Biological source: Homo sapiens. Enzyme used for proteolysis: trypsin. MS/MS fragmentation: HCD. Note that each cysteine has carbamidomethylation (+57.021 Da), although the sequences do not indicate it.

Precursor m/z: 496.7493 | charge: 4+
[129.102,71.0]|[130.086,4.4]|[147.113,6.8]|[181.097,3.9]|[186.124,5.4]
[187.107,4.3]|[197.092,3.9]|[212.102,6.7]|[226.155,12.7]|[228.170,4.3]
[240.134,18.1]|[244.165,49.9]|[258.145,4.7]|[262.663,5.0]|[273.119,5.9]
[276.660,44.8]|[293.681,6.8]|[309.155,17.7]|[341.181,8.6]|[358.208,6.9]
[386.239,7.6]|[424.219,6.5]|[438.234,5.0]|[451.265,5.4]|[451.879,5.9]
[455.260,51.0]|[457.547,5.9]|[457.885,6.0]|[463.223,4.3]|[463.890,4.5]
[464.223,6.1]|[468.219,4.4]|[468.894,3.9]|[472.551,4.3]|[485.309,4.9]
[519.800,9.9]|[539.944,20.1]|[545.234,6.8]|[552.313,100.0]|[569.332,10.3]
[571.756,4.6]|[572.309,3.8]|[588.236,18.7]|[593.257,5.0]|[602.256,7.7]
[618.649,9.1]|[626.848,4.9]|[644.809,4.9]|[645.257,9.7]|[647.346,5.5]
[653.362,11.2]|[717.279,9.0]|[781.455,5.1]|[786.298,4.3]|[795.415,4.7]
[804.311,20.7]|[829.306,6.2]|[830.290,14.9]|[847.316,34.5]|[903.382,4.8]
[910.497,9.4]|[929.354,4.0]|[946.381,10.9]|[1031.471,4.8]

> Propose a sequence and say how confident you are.
(carb)-SERGDGSDVKEKTPPNPK 0.99

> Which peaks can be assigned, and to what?
129.102 y1-H2O, 130.086 y1-NH3, 147.113 y1, 212.102 int PN, 226.155 y2-H2O, 228.170 int VK, 240.134 int KE-H2O, 244.165 y2, 258.145 int KE, 276.660 y5++, 309.155 int PPN, 341.181 y3-NH3, 358.208 y3, 386.239 int KEK, 438.234 y4-NH3, 455.260 y4, 485.309 int VKEK, 519.800 y9++, 552.313 y5, 569.332 y10++, 588.236 b5, 593.257 b11-H2O++, 618.649 y17+++, 626.848 y11++, 645.257 b6, 653.362 y6, 781.455 y7, 829.306 b8-H2O, 830.290 b8-NH3, 847.316 b8, 910.497 y8, 929.354 b9-NH3, 946.381 b9

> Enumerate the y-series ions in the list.
y1, y2, y3, y4, y5, y6, y7, y8, y9, y10, y11 and y17.

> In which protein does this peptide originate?
P antigen family member 4 (PAGE4, O60829), residues 73 to 90.

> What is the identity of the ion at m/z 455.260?
You are looking at y4 at m/z 455.260, which corresponds to the last 4 residues (PNPK), charge 1+.

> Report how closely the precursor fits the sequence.
Expected m/z 496.7487; deviation +1.2 ppm.